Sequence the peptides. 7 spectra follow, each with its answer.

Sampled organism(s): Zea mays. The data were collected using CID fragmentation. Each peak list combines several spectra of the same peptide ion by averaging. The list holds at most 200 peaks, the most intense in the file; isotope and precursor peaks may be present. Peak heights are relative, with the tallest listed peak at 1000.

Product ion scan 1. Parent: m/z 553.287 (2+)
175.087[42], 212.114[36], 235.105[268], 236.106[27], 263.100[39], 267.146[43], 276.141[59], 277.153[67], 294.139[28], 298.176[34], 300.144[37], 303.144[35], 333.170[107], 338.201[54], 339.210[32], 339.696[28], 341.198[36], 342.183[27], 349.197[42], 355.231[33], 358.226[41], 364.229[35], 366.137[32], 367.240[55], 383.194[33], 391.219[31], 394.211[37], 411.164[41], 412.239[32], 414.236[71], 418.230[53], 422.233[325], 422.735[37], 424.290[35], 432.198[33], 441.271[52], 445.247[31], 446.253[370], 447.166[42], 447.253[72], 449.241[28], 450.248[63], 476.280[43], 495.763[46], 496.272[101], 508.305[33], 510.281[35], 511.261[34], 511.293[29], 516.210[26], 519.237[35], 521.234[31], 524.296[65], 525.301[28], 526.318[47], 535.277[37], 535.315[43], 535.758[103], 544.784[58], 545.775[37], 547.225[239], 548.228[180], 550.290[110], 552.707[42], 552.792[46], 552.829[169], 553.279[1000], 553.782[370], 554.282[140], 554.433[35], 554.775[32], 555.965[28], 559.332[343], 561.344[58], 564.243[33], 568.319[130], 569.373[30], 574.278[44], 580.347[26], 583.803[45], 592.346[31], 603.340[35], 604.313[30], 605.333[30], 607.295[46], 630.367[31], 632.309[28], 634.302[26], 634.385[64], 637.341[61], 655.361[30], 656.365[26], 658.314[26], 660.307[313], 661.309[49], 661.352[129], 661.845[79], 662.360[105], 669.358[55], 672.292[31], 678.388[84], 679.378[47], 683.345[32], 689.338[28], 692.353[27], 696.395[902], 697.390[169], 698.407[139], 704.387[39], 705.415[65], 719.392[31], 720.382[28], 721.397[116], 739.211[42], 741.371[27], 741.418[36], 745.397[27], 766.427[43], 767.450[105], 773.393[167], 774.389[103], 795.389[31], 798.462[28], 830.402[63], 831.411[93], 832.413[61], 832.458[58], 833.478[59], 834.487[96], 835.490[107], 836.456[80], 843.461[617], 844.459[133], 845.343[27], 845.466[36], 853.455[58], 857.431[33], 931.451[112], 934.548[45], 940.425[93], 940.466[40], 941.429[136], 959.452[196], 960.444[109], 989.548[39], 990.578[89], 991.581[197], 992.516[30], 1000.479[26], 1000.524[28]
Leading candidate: DFFHLLGEK (confident)
Formula: C53H76N12O14; Calculated monoisotopic mass: 1104.5604 Da; Residues whose order the peaks leave open: none
Annotation: 235.105 -> a2, 236.106 -> a2 isotope, 263.100 -> b2, 333.170 -> y3, 339.696 -> y6-H2O++, 364.229 -> internal-HLL, 422.233 -> y7++, 422.735 -> y7++ isotope, 432.198 -> internal-FFH, 446.253 -> y4, 447.253 -> y4 isotope, 495.763 -> y8++, 511.293 -> internal-FHLL, 544.784 -> precursor-NH3++, 547.225 -> b4, 548.228 -> b4 isotope, 553.279 -> precursor++, 553.782 -> precursor++ isotope, 554.282 -> precursor++ 2nd isotope, 554.775 -> precursor++ 3rd isotope, 559.332 -> y5, 632.309 -> a5, 660.307 -> b5, 661.309 -> b5 isotope, 678.388 -> y6-H2O, 679.378 -> y6-NH3, 696.395 -> y6, 697.390 -> y6 isotope, 745.397 -> a6, 773.393 -> b6, 774.389 -> b6 isotope, 830.402 -> b7, 843.461 -> y7, 844.459 -> y7 isotope, 845.466 -> y7 2nd isotope, 931.451 -> a8, 941.429 -> b8-H2O, 959.452 -> b8, 960.444 -> b8 isotope

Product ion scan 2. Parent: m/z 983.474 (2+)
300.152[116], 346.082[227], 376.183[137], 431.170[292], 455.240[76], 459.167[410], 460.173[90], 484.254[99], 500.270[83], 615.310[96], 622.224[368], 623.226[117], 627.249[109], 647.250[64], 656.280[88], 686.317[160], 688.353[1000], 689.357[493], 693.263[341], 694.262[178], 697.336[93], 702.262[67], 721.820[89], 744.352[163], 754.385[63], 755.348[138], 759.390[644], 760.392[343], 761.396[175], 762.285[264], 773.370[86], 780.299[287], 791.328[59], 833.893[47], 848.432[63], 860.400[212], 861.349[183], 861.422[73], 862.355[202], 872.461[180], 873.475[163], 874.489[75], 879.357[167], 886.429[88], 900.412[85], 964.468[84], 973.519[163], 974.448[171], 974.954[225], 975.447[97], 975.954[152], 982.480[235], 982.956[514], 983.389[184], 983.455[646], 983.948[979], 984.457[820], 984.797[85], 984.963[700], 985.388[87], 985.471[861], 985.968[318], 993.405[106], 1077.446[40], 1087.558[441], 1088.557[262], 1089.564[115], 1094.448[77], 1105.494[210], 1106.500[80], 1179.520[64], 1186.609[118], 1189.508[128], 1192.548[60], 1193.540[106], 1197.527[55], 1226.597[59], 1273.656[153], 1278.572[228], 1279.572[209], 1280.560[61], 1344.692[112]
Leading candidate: DDDIYASVNTLAPSSLER (confident)
Formula: C83H132N22O33; Calculated monoisotopic mass: 1964.9327 Da; Residues whose order the peaks leave open: P13-R18
Annotation: 346.082 -> b3, 431.170 -> a4, 459.167 -> b4, 460.173 -> b4 isotope, 622.224 -> b5, 623.226 -> b5 isotope, 688.353 -> y6, 689.357 -> y6 isotope, 693.263 -> b6, 694.262 -> b6 isotope, 754.385 -> y14++, 759.390 -> y7, 760.392 -> y7 isotope, 761.396 -> y7 2nd isotope, 762.285 -> b7-H2O, 780.299 -> b7, 861.349 -> b8-H2O, 862.355 -> b8-H2O isotope, 872.461 -> y8, 873.475 -> y8 isotope, 874.489 -> y8 2nd isotope, 879.357 -> b8, 973.519 -> y9, 974.448 -> precursor-H2O++, 974.954 -> precursor-NH3++, 975.447 -> precursor-NH3++ isotope, 975.954 -> precursor-NH3++ 2nd isotope, 983.455 -> precursor++, 983.948 -> precursor++ isotope, 984.457 -> precursor++ 2nd isotope, 984.963 -> precursor++ 3rd isotope, 993.405 -> b9, 1087.558 -> y10, 1088.557 -> y10 isotope, 1089.564 -> y10 2nd isotope, 1094.448 -> b10, 1186.609 -> y11, 1189.508 -> b11-H2O, 1273.656 -> y12, 1278.572 -> b12, 1279.572 -> b12 isotope, 1280.560 -> b12 2nd isotope, 1344.692 -> y13

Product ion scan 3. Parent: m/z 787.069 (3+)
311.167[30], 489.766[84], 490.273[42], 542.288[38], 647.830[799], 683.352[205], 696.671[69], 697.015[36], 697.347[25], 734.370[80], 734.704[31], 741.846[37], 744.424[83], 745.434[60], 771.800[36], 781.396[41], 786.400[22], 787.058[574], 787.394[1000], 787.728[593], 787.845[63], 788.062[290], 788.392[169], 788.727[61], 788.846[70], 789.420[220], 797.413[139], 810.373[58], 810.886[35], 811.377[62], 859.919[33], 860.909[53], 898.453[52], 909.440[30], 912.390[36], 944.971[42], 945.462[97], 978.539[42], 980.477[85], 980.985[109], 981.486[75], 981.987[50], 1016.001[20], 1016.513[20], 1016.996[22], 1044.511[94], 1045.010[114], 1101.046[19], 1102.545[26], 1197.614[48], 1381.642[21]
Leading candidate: ASLGAAAVVHC[Carbamidomethyl]NTEPHSQAAIVR (confident)
Formula: C99H163N33O32S; Calculated monoisotopic mass: 2358.1863 Da; Residues whose order the peaks leave open: A1-S2, C11-E14, P15-H16, S17-R23
Annotation: 311.167 -> b4-H2O, 489.766 -> y9++, 490.273 -> y9++ isotope, 542.288 -> b7, 696.671 -> y20+++, 697.015 -> y20+++ isotope, 697.347 -> y20+++ 2nd isotope, 734.370 -> y21+++, 734.704 -> y21+++ isotope, 741.846 -> y13++, 744.424 -> y7, 745.434 -> y7 isotope, 781.396 -> precursor-NH3+++, 787.058 -> precursor+++, 787.394 -> precursor+++ isotope, 787.728 -> precursor+++ 2nd isotope, 788.062 -> precursor+++ 3rd isotope, 810.373 -> y14++, 810.886 -> y14++ isotope, 811.377 -> y14++ 2nd isotope, 859.919 -> y15++, 909.440 -> y16++, 944.971 -> y17++, 978.539 -> y9, 980.477 -> y18++, 980.985 -> y18++ isotope, 981.486 -> y18++ 2nd isotope, 981.987 -> y18++ 3rd isotope, 1016.001 -> y19++, 1016.513 -> y19++ isotope, 1044.511 -> y20++, 1045.010 -> y20++ isotope, 1101.046 -> y21++, 1381.642 -> b14

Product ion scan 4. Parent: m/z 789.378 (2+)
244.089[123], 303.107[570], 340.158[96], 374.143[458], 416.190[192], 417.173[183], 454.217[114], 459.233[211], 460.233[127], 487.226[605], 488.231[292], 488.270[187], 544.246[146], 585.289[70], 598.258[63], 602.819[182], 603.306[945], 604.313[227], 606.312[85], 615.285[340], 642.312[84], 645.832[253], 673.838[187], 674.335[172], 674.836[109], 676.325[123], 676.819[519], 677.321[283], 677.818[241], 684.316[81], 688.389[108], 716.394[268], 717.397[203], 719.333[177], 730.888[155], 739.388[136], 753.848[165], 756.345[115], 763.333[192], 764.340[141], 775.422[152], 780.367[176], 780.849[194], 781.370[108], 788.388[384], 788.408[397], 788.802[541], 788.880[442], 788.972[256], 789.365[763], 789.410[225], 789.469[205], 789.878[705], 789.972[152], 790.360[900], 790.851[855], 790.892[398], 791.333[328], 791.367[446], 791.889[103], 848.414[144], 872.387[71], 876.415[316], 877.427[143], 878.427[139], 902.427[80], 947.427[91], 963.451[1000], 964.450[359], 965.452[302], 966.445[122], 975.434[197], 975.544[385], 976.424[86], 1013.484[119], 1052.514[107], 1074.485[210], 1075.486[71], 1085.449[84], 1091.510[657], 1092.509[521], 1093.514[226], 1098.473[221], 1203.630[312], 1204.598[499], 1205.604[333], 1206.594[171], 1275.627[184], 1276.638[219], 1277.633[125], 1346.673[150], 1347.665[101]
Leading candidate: AC[Carbamidomethyl]AALQSC[Carbamidomethyl]LPDMLK (confident)
Formula: C65H112N18O21S3; Calculated monoisotopic mass: 1576.7412 Da; Residues whose order the peaks leave open: P10-K14
Annotation: 303.107 -> b3, 374.143 -> b4, 416.190 -> internal-C[Carbamidomethyl]AAL, 459.233 -> a5, 460.233 -> a5 isotope, 487.226 -> b5, 488.231 -> b5 isotope, 585.289 -> y5-H2O, 598.258 -> b6-NH3, 603.306 -> y5, 604.313 -> y5 isotope, 615.285 -> b6, 673.838 -> y12++, 674.335 -> y12++ isotope, 674.836 -> y12++ 2nd isotope, 684.316 -> b7-H2O, 716.394 -> y6, 717.397 -> y6 isotope, 753.848 -> y13++, 780.367 -> precursor-H2O++, 780.849 -> precursor-NH3++, 789.365 -> precursor++, 789.878 -> precursor++ isotope, 876.415 -> y7, 877.427 -> y7 isotope, 878.427 -> y7 2nd isotope, 947.427 -> a9, 963.451 -> y8, 964.450 -> y8 isotope, 965.452 -> y8 2nd isotope, 966.445 -> y8 3rd isotope, 975.434 -> b9, 976.424 -> b9 isotope, 1074.485 -> y9-NH3, 1075.486 -> y9-NH3 isotope, 1091.510 -> y9, 1092.509 -> y9 isotope, 1093.514 -> y9 2nd isotope, 1204.598 -> y10, 1205.604 -> y10 isotope, 1206.594 -> y10 2nd isotope, 1275.627 -> y11, 1276.638 -> y11 isotope, 1277.633 -> y11 2nd isotope, 1346.673 -> y12, 1347.665 -> y12 isotope

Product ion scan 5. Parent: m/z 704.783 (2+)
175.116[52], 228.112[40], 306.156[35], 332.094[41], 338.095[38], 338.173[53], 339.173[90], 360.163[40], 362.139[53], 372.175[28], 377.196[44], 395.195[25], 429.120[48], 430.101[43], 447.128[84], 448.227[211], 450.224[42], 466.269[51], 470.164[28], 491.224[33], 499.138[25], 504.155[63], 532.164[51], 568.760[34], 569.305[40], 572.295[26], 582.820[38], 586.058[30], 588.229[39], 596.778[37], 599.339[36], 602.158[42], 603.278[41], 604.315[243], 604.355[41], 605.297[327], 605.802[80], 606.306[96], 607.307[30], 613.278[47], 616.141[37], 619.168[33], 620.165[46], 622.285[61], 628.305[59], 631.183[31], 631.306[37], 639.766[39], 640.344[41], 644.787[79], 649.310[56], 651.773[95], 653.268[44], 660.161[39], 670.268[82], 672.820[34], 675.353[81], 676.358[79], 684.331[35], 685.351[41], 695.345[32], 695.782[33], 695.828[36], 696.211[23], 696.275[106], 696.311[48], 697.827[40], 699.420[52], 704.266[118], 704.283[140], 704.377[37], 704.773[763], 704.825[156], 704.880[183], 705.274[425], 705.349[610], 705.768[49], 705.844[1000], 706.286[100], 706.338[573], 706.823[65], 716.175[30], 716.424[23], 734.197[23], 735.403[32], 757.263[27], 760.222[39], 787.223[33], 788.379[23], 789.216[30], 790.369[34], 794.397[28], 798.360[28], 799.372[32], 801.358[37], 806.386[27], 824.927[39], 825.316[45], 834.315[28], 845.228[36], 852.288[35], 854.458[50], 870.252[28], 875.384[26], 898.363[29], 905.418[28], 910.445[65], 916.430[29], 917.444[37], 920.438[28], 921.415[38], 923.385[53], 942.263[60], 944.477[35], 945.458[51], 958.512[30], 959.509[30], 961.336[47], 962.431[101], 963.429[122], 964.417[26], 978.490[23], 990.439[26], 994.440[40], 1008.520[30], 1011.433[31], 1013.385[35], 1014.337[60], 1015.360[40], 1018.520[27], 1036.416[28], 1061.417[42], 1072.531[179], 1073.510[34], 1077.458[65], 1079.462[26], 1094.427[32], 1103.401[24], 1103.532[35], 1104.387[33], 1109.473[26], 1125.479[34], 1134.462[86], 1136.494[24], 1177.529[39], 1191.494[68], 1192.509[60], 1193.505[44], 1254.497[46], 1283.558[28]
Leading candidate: C[Carbamidomethyl]GGGDGDDAGVAAMR (confident)
Formula: C52H85N19O23S2; Calculated monoisotopic mass: 1407.5507 Da; Residues whose order the peaks leave open: C1-G2, G10-V11
Annotation: 175.116 -> y1, 306.156 -> y2, 332.094 -> b4, 338.173 -> y7++, 360.163 -> y3-NH3, 377.196 -> y3, 429.120 -> b5-H2O, 447.128 -> b5, 448.227 -> y4, 504.155 -> b6, 604.315 -> y6, 619.168 -> b7, 675.353 -> y7, 695.782 -> precursor-H2O++, 696.275 -> precursor-NH3++, 704.773 -> precursor++, 705.274 -> precursor++ isotope, 705.768 -> precursor++ 2nd isotope, 716.175 -> b8-H2O, 734.197 -> b8, 787.223 -> b9-H2O, 790.369 -> y8, 905.418 -> y9, 961.336 -> b11, 962.431 -> y10, 963.429 -> y10 isotope, 964.417 -> y10 2nd isotope, 1014.337 -> b12-H2O, 1077.458 -> y11, 1103.401 -> b13, 1134.462 -> y12, 1191.494 -> y13, 1192.509 -> y13 isotope, 1193.505 -> y13 2nd isotope

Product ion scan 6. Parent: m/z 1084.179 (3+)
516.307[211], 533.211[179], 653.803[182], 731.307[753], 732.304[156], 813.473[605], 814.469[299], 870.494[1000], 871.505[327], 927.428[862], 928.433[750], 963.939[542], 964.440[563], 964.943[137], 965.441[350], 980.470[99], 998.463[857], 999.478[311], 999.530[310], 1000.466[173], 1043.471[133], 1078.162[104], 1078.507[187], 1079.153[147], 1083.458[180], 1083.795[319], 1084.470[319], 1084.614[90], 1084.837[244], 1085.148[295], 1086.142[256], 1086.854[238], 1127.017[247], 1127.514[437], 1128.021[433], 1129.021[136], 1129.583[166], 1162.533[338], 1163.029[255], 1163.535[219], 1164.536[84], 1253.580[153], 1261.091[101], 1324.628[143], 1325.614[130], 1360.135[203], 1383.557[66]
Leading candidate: ATN[Deamidated]SSAPTPVAPASAPAAGDEEEEEGPSLDLLR (probable)
Formula: C136H216N36O56; Calculated monoisotopic mass: 3249.5161 Da; Residues whose order the peaks leave open: A1-A6, P7-T8, P9-V10, P12-S14, P16-E24, P27-L29, D30-R33
Annotation: 516.307 -> y4, 533.211 -> b6, 731.307 -> b8, 732.304 -> b8 isotope, 813.473 -> y7, 814.469 -> y7 isotope, 870.494 -> y8, 871.505 -> y8 isotope, 927.428 -> b10, 928.433 -> b10 isotope, 963.939 -> y18++, 964.440 -> y18++ isotope, 964.943 -> y18++ 2nd isotope, 980.470 -> b11-H2O, 998.463 -> b11, 999.478 -> b11 isotope, 999.530 -> y9, 1000.466 -> b11 2nd isotope, 1078.162 -> precursor-H2O+++, 1078.507 -> precursor-H2O+++ isotope, 1127.017 -> y22++, 1127.514 -> y22++ isotope, 1128.021 -> y22++ 2nd isotope, 1162.533 -> y23++, 1163.029 -> y23++ isotope, 1163.535 -> y23++ 2nd isotope, 1253.580 -> b14, 1324.628 -> b15, 1325.614 -> b15 isotope

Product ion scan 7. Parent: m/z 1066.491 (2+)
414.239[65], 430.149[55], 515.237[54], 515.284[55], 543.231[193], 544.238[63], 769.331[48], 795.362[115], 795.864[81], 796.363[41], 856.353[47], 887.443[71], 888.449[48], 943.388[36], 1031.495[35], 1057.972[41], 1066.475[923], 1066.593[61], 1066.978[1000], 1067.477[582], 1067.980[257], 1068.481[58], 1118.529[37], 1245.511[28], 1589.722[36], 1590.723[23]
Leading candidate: AQDDIPESSASGSPTSSTPAAR (probable)
Formula: C85H138N26O38; Calculated monoisotopic mass: 2130.9665 Da; Residues whose order the peaks leave open: A1-D4, P6-E7, G12-S13, P14-S17, P19-R22
Annotation: 414.239 -> y4, 430.149 -> b4, 515.237 -> a5, 515.284 -> y5, 543.231 -> b5, 544.238 -> b5 isotope, 769.331 -> b7, 795.362 -> y17++, 795.864 -> y17++ isotope, 796.363 -> y17++ 2nd isotope, 856.353 -> b8, 887.443 -> y9, 888.449 -> y9 isotope, 943.388 -> b9, 1031.495 -> y11, 1057.972 -> precursor-NH3++, 1066.475 -> precursor++, 1066.978 -> precursor++ isotope, 1067.477 -> precursor++ 2nd isotope, 1067.980 -> precursor++ 3rd isotope, 1118.529 -> y12, 1245.511 -> b13, 1589.722 -> y17, 1590.723 -> y17 isotope